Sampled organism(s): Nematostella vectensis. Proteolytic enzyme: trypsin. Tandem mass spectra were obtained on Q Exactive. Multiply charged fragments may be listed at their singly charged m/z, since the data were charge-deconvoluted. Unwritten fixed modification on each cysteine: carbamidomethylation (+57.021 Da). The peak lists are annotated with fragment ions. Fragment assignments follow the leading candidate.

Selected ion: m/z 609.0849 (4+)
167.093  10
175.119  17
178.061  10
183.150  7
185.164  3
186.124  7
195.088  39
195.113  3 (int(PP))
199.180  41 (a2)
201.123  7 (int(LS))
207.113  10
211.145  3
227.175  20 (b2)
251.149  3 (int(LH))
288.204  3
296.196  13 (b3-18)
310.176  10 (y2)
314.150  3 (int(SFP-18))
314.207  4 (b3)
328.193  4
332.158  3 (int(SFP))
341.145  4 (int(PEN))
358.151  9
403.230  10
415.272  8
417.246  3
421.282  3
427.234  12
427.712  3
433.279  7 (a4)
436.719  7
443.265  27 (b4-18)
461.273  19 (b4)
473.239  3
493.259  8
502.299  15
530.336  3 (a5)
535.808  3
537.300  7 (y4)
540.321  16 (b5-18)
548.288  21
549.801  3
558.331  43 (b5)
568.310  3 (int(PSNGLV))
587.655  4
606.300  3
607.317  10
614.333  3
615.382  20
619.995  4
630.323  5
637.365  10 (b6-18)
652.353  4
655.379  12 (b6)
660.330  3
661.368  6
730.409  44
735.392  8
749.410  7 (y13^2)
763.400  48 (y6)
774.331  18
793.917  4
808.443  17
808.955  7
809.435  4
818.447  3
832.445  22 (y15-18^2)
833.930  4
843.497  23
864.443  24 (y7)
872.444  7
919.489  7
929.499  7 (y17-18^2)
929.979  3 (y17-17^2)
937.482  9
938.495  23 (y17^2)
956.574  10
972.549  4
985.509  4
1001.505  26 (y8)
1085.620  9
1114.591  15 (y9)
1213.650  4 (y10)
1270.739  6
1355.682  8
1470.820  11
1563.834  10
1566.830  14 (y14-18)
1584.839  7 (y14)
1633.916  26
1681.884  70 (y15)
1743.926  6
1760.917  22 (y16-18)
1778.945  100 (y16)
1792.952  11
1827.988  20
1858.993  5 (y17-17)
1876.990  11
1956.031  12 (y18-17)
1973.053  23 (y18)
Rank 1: ILSFPPPPSNGLVLHTPENLYK (0.99)
Modified residues: none | Mass error: +0.0 ppm | Intensity explained: 55% | Observed mass: 2432.310 Da